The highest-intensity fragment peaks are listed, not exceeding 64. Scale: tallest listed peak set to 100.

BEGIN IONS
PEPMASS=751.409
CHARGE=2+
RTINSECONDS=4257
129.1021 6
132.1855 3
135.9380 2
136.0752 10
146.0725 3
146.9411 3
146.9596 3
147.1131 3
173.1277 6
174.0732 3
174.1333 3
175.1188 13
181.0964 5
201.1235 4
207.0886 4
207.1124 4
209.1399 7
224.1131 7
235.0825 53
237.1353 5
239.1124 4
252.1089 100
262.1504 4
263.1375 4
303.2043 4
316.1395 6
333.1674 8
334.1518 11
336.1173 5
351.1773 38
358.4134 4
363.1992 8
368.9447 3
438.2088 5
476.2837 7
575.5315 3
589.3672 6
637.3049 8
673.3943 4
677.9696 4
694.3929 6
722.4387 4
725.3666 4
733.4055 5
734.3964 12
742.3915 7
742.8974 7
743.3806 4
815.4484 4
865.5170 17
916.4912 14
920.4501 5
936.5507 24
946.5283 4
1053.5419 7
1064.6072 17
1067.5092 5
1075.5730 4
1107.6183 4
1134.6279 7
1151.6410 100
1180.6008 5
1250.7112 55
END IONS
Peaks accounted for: y(1) 175.1188; y(2) 262.1504; y(3) 363.1992; y(4) 476.2837; y(5) 589.3672; y(7) 865.5170; y(8) 936.5507; y(9) 1064.6072; y(10) 1151.6410; y(11) 1250.7112; y(12)²⁺ 694.3929; b(2) 252.1089; b(3) 351.1773; b(4) 438.2088; b(6) 637.3049; b(2)-NH3 235.0825; b(3)-H2O 333.1674; b(3)-NH3 334.1518; a(2) 224.1131; parent-NH3²⁺ 742.8974; int HV-CO 209.1399; int HV 237.1353; imm Y 136.0752
Proposed peptides:
- NHVSQAIYLLTSR, almost certain, 99%
Modifications: none | Theoretical neutral mass: 1500.8049 Da | Bonds covered: 11 of 12 | From protein: Protein rogdi homolog (ROGDI, Q9GZN7) | Measured neutral mass: 1500.803 Da

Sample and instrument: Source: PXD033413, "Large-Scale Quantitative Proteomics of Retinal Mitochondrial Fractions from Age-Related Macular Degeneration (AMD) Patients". Species of origin: Homo sapiens. Conditions of this sample: material: retinal pigment epithelium, organelle-enriched fraction; clinical group: no AMD (Minnesota Grading System stage 1). The digest was prepared with trypsin. What were the spectra measured on? Orbitrap Fusion Lumos.